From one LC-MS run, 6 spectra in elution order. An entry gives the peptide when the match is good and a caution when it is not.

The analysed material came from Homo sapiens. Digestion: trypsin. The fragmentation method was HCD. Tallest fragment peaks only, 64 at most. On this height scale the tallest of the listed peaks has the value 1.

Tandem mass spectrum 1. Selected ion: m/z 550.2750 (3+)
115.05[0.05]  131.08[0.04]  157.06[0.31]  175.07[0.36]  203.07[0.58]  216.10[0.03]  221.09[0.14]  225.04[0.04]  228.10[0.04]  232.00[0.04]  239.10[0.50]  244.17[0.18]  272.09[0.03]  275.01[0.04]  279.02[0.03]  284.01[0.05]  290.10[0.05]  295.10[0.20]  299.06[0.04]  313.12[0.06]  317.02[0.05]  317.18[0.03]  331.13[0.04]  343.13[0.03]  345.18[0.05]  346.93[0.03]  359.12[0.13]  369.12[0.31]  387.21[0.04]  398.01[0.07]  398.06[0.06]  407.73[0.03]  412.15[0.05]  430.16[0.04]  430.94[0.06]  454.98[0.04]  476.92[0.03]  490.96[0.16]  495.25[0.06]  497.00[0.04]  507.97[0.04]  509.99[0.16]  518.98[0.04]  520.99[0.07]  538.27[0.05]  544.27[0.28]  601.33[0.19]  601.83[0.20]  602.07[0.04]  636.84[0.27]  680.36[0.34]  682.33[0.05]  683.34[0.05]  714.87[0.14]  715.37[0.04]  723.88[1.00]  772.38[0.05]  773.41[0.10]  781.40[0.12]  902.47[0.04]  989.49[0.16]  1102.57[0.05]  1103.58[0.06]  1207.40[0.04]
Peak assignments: 244.17 = y2, 773.41 = y7, 387.21 = y7++, 902.47 = y8, 989.49 = y9, 495.25 = y9++, 1102.57 = y10, 601.33 = y11++, 636.84 = y12++, 680.36 = y13++, 723.88 = y14++, 781.40 = y15++, 203.07 = b2, 290.10 = b3, 714.87 = y14-H2O++, 715.37 = y14-NH3++, 772.38 = y15-H2O++, 272.09 = b3-H2O, 359.12 = b4-H2O, 430.16 = b5-H2O, 175.07 = a2, 544.27 = parent-H2O+++, 216.10 = internal TN, 313.12 = internal TNN[Deamidated]-H2O, 331.13 = internal TNN[Deamidated], 345.18 = internal SSAV, 601.83 = y11++ isotope, 1103.58 = y10 isotope
Top candidate: SDSSAVLSETNN[Deamidated]KAPK [tentative]; or SDSSAVLSETN[Deamidated]NKAPK [tentative]
Positional isomers that this scan does not fully resolve.
Protein: Uncharacterized protein C5orf34 (C5orf34, Q96MH7); Organism: Homo sapiens; Observed mass: 1647.803 Da

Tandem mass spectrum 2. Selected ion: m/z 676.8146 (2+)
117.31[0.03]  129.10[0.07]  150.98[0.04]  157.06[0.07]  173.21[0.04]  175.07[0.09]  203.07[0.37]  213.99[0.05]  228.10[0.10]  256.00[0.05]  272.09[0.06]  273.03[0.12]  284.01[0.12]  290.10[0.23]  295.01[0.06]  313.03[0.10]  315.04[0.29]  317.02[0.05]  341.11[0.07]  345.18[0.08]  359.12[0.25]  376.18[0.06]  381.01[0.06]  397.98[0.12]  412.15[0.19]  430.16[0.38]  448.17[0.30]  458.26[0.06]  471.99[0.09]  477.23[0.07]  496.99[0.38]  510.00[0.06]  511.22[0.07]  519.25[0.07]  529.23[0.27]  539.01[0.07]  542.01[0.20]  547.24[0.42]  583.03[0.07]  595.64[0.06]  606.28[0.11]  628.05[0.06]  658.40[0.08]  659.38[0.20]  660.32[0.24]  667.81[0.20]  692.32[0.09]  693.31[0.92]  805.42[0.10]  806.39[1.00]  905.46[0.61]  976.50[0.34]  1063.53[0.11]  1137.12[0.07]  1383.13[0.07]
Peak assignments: 376.18 = y3, 477.23 = y4, 606.28 = y5, 693.31 = y6, 806.39 = y7, 905.46 = y8, 976.50 = y9, 1063.53 = y10, 203.07 = b2, 290.10 = b3, 448.17 = b5, 547.24 = b6, 660.32 = b7, 129.10 = y1-H2O, 272.09 = b3-H2O, 359.12 = b4-H2O, 430.16 = b5-H2O, 529.23 = b6-H2O, 175.07 = a2, 667.81 = parent-H2O++, 345.18 = internal SSAV
Top candidate: SDSSAVLSETNN[Deamidated]K [fair]; or SDSSAVLSETN[Deamidated]NK [speculative]
Positional isomers that this scan does not fully resolve.
Protein: Uncharacterized protein C5orf34 (C5orf34, Q96MH7); Organism: Homo sapiens; Observed mass: 1351.615 Da

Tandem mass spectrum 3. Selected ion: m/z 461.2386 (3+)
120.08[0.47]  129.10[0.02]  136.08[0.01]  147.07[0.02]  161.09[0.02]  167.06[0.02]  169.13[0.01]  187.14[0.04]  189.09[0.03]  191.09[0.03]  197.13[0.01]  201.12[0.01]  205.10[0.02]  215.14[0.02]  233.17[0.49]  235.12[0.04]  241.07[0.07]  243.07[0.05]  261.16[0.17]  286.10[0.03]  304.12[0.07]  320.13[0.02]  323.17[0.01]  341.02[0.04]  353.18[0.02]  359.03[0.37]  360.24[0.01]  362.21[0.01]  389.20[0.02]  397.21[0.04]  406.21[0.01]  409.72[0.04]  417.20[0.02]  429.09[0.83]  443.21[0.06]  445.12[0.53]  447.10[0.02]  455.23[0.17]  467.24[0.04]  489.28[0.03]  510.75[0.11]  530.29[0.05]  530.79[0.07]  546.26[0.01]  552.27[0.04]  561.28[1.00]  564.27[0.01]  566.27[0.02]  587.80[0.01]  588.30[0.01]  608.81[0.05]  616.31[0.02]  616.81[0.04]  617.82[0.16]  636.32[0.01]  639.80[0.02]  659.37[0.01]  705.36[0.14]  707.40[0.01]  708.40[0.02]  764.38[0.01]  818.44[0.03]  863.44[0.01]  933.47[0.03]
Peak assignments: 360.24 = y3, 489.28 = y4, 705.36 = y6, 353.18 = y6++, 818.44 = y7, 409.72 = y7++, 933.47 = y8, 467.24 = y8++, 510.75 = y9++, 561.28 = y10++, 617.82 = y11++, 261.16 = b2, 362.21 = b3, 564.27 = b5, 764.38 = b7, 129.10 = y1-H2O, 552.27 = y10-H2O++, 608.81 = y11-H2O++, 546.26 = b5-H2O, 233.17 = a2, 455.23 = parent-H2O+++, 161.09 = internal TS-CO, 187.14 = internal LT-CO, 189.09 = internal TS, 197.13 = internal LT-H2O, 201.12 = internal IS, 215.14 = internal LT, 286.10 = internal TSD-H2O, 304.12 = internal TSD, 417.20 = internal LTSD, 120.08 = immonium F
Top candidate: FLTSDISEERGK [firm]
Modifications: none; Precursor error: +3.9 ppm; Share of listed intensity explained: 57%; Protein: Uncharacterized protein C5orf34 (C5orf34, Q96MH7); Organism: Homo sapiens; Observed mass: 1380.694 Da

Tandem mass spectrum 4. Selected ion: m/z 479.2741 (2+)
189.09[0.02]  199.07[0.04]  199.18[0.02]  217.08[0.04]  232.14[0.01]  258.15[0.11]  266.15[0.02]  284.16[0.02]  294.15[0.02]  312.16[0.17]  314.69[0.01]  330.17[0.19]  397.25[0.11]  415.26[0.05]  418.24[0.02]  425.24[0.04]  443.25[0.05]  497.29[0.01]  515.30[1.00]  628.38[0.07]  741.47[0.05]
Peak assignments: 232.14 = y2, 418.24 = y4, 515.30 = y5, 258.15 = y5++, 628.38 = y6, 314.69 = y6++, 741.47 = y7, 217.08 = b2, 330.17 = b3, 443.25 = b4, 497.29 = y5-H2O, 199.07 = b2-H2O, 312.16 = b3-H2O, 425.24 = b4-H2O, 189.09 = a2, 415.26 = a4, 266.15 = internal PSV-H2O, 284.16 = internal PSV, 397.25 = internal IPSV
Top candidate: ESLIPSVGR [firm]
Modifications: none; Precursor error: +4.7 ppm; Share of listed intensity explained: 98%; Protein: Uncharacterized protein C5orf34 (C5orf34, Q96MH7); Organism: Homo sapiens; Observed mass: 956.534 Da

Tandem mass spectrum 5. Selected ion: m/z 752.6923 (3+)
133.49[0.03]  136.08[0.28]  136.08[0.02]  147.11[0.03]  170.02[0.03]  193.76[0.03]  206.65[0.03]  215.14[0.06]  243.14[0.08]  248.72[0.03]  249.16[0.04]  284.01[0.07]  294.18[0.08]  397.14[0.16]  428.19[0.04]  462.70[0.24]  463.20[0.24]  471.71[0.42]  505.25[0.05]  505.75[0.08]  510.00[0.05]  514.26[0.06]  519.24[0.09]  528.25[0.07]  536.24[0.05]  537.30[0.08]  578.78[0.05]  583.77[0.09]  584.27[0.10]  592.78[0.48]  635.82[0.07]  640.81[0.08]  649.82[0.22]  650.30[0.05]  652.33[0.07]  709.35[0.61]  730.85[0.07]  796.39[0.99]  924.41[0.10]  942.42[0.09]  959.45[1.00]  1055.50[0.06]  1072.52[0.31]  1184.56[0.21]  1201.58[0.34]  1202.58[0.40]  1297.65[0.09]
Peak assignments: 147.11 = y1, 294.18 = y2, 537.30 = y5, 652.33 = y6, 709.35 = y7, 796.39 = y8, 959.45 = y9, 1201.58 = y11, 215.14 = b2, 428.19 = b7++, 942.42 = b8, 471.71 = b8++, 1055.50 = b9, 528.25 = b9++, 592.78 = b10++, 730.85 = b12++, 1297.65 = y12-NH3, 924.41 = b8-H2O, 462.70 = b8-H2O++, 519.24 = b9-H2O++, 583.77 = b10-H2O++, 584.27 = b10-NH3++, 640.81 = b11-NH3++, 243.14 = internal IE, 136.08 = immonium Y, 463.20 = b8-H2O++ isotope, 1202.58 = y11 isotope
Top candidate: LTHQNM[Oxidation]NSIEIYSGDGSVFK [firm]
Modifications: oxidation on M6; Precursor error: +1.0 ppm; Share of listed intensity explained: 79%; Protein: Uncharacterized protein C5orf34 (C5orf34, Q96MH7); Organism: Homo sapiens; Observed mass: 2255.055 Da

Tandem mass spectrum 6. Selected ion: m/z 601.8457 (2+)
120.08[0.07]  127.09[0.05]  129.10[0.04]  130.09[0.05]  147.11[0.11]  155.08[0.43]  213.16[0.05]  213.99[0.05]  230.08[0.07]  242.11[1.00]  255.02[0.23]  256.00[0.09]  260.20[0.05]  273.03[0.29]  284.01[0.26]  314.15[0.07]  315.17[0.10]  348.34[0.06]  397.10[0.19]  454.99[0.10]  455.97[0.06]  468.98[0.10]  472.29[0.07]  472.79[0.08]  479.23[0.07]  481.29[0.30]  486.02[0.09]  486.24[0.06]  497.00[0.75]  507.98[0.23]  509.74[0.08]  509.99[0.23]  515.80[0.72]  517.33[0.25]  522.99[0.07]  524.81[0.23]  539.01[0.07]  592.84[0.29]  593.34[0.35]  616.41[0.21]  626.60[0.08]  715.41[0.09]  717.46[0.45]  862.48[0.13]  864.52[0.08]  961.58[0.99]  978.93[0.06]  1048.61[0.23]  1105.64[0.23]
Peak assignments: 147.11 = y1, 260.20 = y2, 517.33 = y5, 616.41 = y6, 717.46 = y7, 864.52 = y8, 961.58 = y9, 481.29 = y9++, 1048.61 = y10, 524.81 = y10++, 1105.64 = y11, 155.08 = b2, 242.11 = b3, 486.24 = b5, 129.10 = y1-H2O, 130.09 = y1-NH3, 472.29 = y9-H2O++, 515.80 = y10-H2O++, 127.09 = a2, 592.84 = parent-H2O++, 120.08 = immonium F, 472.79 = y9-H2O++ isotope, 593.34 = parent-H2O++ isotope
Top candidate: PGSPFTVGSLIK [firm]
Modifications: none; Precursor error: +5.1 ppm; Share of listed intensity explained: 63%; Protein: Uncharacterized protein C5orf34 (C5orf34, Q96MH7); Organism: Homo sapiens; Observed mass: 1201.677 Da